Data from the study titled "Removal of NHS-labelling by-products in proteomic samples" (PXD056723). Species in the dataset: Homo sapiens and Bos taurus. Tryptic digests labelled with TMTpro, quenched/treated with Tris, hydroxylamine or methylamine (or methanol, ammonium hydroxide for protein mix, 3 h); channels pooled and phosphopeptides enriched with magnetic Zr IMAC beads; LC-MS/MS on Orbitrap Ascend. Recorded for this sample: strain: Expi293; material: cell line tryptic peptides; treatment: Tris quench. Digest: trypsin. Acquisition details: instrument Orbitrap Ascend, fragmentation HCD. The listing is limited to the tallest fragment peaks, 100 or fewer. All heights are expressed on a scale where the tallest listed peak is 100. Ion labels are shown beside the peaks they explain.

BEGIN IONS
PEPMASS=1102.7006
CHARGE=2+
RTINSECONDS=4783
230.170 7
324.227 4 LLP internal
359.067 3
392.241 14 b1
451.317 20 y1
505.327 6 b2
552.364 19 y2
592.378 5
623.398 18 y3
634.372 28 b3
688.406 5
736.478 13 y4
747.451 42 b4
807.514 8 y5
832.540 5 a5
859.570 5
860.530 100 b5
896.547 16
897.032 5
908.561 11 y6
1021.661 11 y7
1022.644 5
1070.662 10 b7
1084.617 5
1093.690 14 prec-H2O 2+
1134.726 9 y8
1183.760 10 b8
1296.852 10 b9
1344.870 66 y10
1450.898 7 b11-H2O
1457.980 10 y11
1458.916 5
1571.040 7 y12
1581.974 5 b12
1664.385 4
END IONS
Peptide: [+304.2071]-SLELLPIILTALATK[+304.2071] (almost certain)
Mods: a TMTpro tag on the N-terminus and a TMTpro tag on K15; Calculated monoisotopic mass: 2203.4052 Da; Mass error: -8.4 ppm; Bonds covered: 13 of 14; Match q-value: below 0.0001; From protein: Fanconi anemia group I protein (FANCI, Q9NVI1); Protein positions: 126-140; Protein's organism: Homo sapiens; Measured neutral mass: 2203.387 Da; Order not fixed by the main ion series: P6-I7